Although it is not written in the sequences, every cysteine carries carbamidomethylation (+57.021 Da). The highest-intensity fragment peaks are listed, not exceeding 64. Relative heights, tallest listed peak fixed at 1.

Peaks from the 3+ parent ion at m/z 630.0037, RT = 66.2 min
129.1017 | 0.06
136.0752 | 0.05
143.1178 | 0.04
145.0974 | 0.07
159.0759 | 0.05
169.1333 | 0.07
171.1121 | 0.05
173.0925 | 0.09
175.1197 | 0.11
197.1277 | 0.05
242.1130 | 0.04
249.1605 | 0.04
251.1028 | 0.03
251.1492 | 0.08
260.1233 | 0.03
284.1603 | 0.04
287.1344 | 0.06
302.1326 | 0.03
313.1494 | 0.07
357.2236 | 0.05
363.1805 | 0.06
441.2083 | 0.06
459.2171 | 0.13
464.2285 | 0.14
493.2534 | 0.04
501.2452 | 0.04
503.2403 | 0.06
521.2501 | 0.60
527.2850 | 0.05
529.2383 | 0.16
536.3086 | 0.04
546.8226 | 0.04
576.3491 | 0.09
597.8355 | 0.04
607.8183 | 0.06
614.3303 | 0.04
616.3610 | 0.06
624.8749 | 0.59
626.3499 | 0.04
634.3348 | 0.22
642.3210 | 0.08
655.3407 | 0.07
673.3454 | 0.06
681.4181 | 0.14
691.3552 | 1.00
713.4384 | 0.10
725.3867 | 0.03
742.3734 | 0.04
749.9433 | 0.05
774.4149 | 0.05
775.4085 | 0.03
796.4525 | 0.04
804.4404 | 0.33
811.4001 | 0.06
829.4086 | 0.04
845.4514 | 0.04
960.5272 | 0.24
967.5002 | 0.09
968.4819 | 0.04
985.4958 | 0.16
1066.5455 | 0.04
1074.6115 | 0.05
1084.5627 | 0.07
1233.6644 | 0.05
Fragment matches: y1 +R 175.1197 | y3 +MG 363.1805 | y4 +T 464.2285 | y5 +G 521.2501 | y6 +L 634.3348 | y7 +G 691.3552 | y8 +L 804.4404 | y10 +GV 960.5272 | y13 +SSV 1233.6644 | b2 +TA 173.0925 | b3 +S 260.1233 | b5 +AQ 459.2171 | b7 +PV 655.3407 | b8 +S 742.3734 | b9 +S 829.4086 | b11 +VG 985.4958 | b12 +V 1084.5627 | y5-H2O 503.2403 | y7-H2O 673.3454 | b3-H2O 242.1130 | b4-H2O 313.1494 | b5-H2O 441.2083 | b9-H2O 811.4001 | b12-H2O 1066.5455 | a2 145.0974 | internal LG-CO 143.1178 | internal AS 159.0759 | internal PV-CO 169.1333 | internal LG 171.1121 | internal PV 197.1277 | internal PVS 284.1603 | internal SAQ 287.1344 | internal PVSSVG 527.2850
Ranked matches: {"TASAQPVSSVGVLGLGTMGR": "very high, 99%"}
Elemental formula: C79H138N24O27S
Explained intensity: 65%
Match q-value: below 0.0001
Organism: Mus musculus
Neutral mass: 1886.989 Da

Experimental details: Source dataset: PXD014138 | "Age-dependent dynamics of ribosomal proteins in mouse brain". The sample derives from Mus musculus. The sample: strain: CD-1 IGS. Protease for the digest: trypsin. The mass spectrometer was Orbitrap Fusion.